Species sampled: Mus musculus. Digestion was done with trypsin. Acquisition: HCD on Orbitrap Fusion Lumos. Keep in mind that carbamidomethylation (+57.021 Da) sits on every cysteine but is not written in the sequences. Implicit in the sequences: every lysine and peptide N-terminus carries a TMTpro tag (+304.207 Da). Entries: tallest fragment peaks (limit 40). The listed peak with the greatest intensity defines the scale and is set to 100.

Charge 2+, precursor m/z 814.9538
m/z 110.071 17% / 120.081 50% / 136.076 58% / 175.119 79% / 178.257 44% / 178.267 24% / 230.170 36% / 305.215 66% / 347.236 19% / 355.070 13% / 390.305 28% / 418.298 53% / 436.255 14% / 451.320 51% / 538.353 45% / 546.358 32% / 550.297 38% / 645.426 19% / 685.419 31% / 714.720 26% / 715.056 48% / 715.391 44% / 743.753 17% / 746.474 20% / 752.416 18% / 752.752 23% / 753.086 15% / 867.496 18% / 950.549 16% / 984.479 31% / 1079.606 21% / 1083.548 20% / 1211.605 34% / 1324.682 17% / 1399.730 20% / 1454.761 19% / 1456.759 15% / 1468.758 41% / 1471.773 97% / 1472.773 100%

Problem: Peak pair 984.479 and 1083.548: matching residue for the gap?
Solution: The peaks are 99.069 apart, matching valine (V) with residue mass 99.068.

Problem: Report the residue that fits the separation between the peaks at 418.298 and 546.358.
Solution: Taking the difference yields 128.060, in agreement with glutamine (Q), residue mass 128.059.

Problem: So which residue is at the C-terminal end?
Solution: It is arginine (R).

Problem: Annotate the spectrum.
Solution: {"175.119": "y(1)", "305.215": "tag ion", "418.298": "b(1)", "120.081": "Imm-F", "550.297": "y(4)", "1211.605": "y(10)", "546.358": "b(2)", "984.479": "y(8)", "390.305": "a(1)", "1079.606": "b(7)", "1083.548": "y(9)", "746.474": "b(4)", "645.426": "b(3)"}

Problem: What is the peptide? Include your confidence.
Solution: IQVTFGELFDR, probability 0.99

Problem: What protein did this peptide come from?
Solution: Actin-binding Rho-activating protein (Abra, Q8BUZ1), residues 323 to 333.